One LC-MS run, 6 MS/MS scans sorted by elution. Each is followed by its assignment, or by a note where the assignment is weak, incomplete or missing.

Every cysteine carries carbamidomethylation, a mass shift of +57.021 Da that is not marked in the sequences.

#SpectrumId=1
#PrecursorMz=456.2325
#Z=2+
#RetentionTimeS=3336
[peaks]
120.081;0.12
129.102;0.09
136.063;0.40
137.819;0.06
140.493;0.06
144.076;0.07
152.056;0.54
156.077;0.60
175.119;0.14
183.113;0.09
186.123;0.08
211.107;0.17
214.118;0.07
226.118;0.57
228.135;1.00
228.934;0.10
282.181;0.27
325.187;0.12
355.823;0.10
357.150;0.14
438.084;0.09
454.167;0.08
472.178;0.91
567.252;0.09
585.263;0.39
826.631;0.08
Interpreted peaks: no assignments
Interpretation: not identified

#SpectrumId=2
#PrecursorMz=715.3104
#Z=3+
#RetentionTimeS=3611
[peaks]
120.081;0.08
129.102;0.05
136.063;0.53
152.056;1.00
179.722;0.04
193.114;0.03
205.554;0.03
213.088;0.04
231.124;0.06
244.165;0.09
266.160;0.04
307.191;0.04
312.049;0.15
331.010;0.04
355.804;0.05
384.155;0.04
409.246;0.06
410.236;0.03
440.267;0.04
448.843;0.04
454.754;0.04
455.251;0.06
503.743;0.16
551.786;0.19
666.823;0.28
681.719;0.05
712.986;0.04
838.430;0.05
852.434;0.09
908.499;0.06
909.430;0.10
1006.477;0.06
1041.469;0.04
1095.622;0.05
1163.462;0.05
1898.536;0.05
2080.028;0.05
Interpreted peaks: no assignments
Interpretation: none found

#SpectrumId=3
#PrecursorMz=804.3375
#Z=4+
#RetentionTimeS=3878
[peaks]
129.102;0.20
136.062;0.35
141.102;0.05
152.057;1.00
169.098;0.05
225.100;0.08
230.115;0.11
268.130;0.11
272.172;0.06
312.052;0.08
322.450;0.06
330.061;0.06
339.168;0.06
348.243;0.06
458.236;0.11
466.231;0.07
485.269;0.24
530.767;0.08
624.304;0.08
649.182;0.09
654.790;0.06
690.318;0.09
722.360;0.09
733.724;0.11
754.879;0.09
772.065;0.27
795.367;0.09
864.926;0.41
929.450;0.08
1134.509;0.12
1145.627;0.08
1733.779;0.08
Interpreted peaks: no assignments
Interpretation: no reliable match

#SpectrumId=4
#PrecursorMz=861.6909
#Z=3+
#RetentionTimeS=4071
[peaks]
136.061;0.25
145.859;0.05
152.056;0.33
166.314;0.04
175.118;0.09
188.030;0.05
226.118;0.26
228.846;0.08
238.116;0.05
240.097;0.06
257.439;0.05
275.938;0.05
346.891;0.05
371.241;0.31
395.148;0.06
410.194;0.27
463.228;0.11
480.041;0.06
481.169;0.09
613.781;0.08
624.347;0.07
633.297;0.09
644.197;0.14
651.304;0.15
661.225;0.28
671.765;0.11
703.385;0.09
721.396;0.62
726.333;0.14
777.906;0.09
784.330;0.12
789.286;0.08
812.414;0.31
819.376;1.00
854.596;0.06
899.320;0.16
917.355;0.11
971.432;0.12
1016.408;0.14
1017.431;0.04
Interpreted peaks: no assignments
Interpretation: no reliable match

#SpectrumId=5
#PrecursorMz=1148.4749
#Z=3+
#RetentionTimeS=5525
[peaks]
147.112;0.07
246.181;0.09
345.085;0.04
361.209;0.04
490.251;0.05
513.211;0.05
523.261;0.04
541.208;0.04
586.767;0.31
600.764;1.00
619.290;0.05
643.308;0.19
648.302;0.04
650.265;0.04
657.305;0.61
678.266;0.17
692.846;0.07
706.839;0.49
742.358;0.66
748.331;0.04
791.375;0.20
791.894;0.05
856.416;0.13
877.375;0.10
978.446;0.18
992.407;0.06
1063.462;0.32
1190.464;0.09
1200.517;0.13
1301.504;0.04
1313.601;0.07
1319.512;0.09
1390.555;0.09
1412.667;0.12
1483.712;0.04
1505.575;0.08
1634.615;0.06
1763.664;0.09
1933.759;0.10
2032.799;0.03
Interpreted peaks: no assignments
Interpretation: no peptide assigned

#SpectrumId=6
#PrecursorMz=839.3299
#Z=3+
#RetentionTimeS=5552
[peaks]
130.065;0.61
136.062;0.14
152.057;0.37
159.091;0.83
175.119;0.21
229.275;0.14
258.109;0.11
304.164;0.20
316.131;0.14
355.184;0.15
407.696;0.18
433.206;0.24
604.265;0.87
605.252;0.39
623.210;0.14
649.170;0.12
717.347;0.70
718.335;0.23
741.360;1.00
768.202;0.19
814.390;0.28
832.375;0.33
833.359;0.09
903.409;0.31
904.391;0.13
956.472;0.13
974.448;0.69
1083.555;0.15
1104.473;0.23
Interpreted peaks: no assignments
Interpretation: unidentified

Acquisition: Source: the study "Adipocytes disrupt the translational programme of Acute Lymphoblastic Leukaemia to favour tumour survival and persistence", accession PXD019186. Source organism: Homo sapiens. The study asks how bone marrow adipocytes change the signalling of acute lymphoblastic leukaemia cells. Nalm-6 cells were co-cultured with 3T3-L1 adipocytes or pre-adipocytes for 24 or 72 h, then profiled by label-free phosphoproteomics. There were two biological replicates per condition, each injected twice. Conditions of this sample: strain: Nalm-6; material: leukaemia cells isolated from co-culture; health: acute lymphoblastic leukaemia; medium: RPMI 1640 with 10% FBS; extract: phosphopeptides (TiO2 enrichment). Enzyme used for proteolysis: trypsin. The instrument was Q Exactive.